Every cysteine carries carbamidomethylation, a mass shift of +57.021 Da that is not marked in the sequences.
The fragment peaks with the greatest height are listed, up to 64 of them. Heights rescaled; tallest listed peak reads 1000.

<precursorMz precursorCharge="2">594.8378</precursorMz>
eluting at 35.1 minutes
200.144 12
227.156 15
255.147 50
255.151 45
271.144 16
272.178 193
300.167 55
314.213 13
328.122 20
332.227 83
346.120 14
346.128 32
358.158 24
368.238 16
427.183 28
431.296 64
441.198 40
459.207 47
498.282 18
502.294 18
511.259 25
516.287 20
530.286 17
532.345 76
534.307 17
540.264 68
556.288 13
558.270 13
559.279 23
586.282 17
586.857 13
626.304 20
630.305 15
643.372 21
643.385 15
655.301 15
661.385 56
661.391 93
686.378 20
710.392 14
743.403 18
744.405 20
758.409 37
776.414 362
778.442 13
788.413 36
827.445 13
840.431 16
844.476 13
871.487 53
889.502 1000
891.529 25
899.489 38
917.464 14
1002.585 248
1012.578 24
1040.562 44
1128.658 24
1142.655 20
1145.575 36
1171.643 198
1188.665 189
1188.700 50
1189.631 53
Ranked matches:
1) WILDETVKGK: confident
Precursor mass error: +5.1 ppm | Explained intensity: 64% | Cleavages seen: 7 of 9 | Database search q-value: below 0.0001 | From protein: META domain-containing protein (D1632_12950, A0A3M7LAD6) | Residues: 40-49 | Organism: Chryseobacterium nematophagum | Neutral mass: 1187.661 Da
Annotation:
332.227,y3+
431.296,y4+
532.345,y5+
661.385,y6+
776.414,y7+
889.502,y8+
1002.585,y9+
300.167,b2+
643.372,y6-H2O+
758.409,y7-H2O+
871.487,y8-H2O+
272.178,a2+
1188.665,parent+
358.158,internal LDE
459.207,internal LDET

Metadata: Organism: Chryseobacterium nematophagum. Conditions of this sample: material: culture supernatant (secreted proteins); time: overnight culture; extract: TCA precipitation. The sample was digested using trypsin. Tandem mass spectra were obtained on timsTOF HT.